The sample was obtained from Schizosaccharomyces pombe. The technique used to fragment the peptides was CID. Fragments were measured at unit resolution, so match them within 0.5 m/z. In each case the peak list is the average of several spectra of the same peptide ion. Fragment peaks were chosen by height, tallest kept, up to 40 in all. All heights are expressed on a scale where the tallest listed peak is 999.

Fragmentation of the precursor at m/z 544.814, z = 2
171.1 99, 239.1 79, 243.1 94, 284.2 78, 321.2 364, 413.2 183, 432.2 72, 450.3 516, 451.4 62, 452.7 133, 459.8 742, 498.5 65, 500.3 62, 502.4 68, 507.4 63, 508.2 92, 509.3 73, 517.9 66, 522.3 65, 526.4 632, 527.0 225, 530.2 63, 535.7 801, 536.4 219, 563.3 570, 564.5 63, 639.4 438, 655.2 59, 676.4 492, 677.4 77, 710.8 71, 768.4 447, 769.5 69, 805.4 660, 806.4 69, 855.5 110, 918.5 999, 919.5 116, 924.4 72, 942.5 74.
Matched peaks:
918.5 → y8
535.7 → prec-H2O 2+
459.8 → y8 2+
805.4 → y7
526.4 → b5
563.3 → y5
450.3 → y4
676.4 → y6
768.4 → b7
639.4 → b6
321.2 → y3
413.2 → b4
919.5 → y8 13C
855.5 → b8
171.1 → b2
508.2 → b5-H2O
284.2 → b3
677.4 → y6 13C
942.5 → b9
432.2 → y4-H2O
924.4 → b9-H2O
806.4 → y7 13C
769.5 → b7 13C
451.4 → y4 13C
500.3 → y9-H2O 2+
Assignment: AVIEIIESSK - 99%
Modified residues: none
Elemental formula: C48H85N11O17
Calculated mass: 1087.6125 Da
Matched intensity: 85%
Protein match: Uncharacterized protein C24B10.16c (SPCC24B10.16c, Q9P7J0)
Protein positions: 113-122
Protein's organism: Schizosaccharomyces pombe
Residues the ladder does not order: A1-V2